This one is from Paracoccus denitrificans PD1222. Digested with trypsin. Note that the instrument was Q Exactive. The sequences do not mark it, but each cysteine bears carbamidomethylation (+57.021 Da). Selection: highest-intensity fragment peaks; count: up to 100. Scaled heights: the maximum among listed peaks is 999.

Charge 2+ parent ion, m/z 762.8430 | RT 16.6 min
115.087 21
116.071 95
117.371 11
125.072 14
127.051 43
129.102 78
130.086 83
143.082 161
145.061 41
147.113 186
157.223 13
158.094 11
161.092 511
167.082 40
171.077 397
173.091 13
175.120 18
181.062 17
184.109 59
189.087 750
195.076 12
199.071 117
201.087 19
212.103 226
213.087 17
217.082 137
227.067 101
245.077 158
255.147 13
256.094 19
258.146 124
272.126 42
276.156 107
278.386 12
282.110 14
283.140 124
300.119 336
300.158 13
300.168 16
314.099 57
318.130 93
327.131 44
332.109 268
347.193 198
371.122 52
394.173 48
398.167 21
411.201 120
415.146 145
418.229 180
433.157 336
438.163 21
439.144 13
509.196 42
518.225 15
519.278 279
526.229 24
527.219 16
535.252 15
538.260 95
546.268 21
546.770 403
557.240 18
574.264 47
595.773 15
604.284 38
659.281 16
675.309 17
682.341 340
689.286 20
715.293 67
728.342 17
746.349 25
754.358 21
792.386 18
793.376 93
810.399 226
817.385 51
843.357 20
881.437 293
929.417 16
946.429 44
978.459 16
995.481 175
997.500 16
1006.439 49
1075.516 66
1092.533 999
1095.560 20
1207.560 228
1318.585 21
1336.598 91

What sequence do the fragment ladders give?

Precursor record: m/z 762.8430 | charge 2+ | neutral mass 1523.671 Da.

Start at 19.018 (water plus a proton) and follow the y series from the C-terminus:
y1 147.113: +128.095 = K
y2 276.156: +129.043 = E
y3 347.193: +71.037 = A
y4 418.229: +71.036 = A
y5 519.278: +101.049 = T
y6 682.341: +163.063 = Y
y7 810.399: +128.058 = Q
y8 881.437: +71.038 = A
y9 995.481: +114.044 = N
y10 1092.533: +97.052 = P
y11 1207.560: +115.027 = D
y12 1336.598: +129.038 = E
Intact peptide (MH+) less the final y ion: 188.08 = a gap (could be G + M, or S + T, in either order)

b-ion series, N-terminus onward, starting at 1.007 (a proton):
b2 189.087: +188.080 = a gap (could be G + M, or S + T, in either order)
b3 318.130: +129.043 = E
b4 433.157: +115.027 = D
b? 715.293: +282.136 = a stretch that the mass alone does not identify
b? 843.357: +128.064 = Q

Partial sequence: {188.080}EDPNAQYTAAEK.

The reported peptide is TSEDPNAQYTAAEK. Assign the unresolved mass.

188.080: TS, 188.080 by calculation
Its calculated mass is 1523.674 Da, and the precursor gives 1523.671.

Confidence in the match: 99%
Labelled peaks: int. AA-28 115.087; y1-18 129.102; y1-17 130.086; int. AA 143.082; y1 147.113; a2 161.092; b2-18 171.077; int. TA 173.091; int. PN-28 184.109; b2 189.087; int. SE-18 199.071; int. AE 201.087; int. PN 212.103; int. DP 213.087; int. SE 217.082; int. ED-18 227.067; int. ED 245.077; y2-18 258.146; int. AAE 272.126; y2 276.156; int. PNA 283.140; b3-18 300.119; int. SED-18 314.099; b3 318.130; int. DPN 327.131; int. SED 332.109; y3 347.193; int. DPNA 398.167; int. PNAQ 411.201; b4-18 415.146; y4 418.229; b4 433.157; y5 519.278; y10-17(2+) 538.260; y10(2+) 546.770; int. PNAQY 574.264; y11-17(2+) 595.773; y11(2+) 604.284; int. PNAQYT 675.309; y6 682.341; b7 715.293; y7-18 792.386; y7-17 793.376; y7 810.399; b8 843.357; y8 881.437; y9-17 978.459; y9 995.481; y10-17 1075.516; y10 1092.533; y11 1207.560; y12-18 1318.585; y12 1336.598